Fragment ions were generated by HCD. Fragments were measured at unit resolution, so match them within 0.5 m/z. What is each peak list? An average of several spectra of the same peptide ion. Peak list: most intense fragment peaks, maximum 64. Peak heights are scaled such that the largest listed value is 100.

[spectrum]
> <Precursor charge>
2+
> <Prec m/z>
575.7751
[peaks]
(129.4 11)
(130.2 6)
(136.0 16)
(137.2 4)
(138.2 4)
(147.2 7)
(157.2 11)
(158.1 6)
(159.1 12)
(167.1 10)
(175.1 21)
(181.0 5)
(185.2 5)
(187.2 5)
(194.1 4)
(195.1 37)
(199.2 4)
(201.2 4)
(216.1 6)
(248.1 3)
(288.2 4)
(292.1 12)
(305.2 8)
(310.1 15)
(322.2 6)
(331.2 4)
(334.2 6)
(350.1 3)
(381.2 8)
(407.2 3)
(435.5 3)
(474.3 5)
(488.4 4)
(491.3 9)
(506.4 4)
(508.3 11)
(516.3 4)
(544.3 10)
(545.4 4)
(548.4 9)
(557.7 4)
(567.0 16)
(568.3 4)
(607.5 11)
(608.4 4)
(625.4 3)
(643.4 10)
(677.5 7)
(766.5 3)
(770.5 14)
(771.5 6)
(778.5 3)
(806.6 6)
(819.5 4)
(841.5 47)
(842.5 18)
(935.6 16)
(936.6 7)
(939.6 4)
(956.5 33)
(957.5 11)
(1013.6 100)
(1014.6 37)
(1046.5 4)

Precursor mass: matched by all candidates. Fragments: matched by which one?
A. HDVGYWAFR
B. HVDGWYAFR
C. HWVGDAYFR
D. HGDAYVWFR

Answer: D (HGDAYVWFR). Match counts for b and y ions: 4 for A, 4 for B, 4 for C and 14 for D.

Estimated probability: 99%
Fragment ions: y1-H2O = 157.2 | W immonium = 159.1 | a2 = 167.1 | y1 = 175.1 | b2 = 195.1 | b3-H2O = 292.1 | y2-NH3 = 305.2 | b3 = 310.1 | y2 = 322.2 | b4 = 381.2 | y3-NH3 = 491.3 | y3 = 508.3 | a5 = 516.3 | b5 = 544.3 | b5 M+1 = 545.4 | precursor-H2O(2+) = 567.0 | y4 = 607.5 | y4 M+1 = 608.4 | b6-H2O = 625.4 | b6 = 643.4 | y5 = 770.5 | y5 M+1 = 771.5 | y6 = 841.5 | y6 M+1 = 842.5 | y7-NH3 = 939.6 | y7 = 956.5 | y7 M+1 = 957.5 | y8 = 1013.6 | y8 M+1 = 1014.6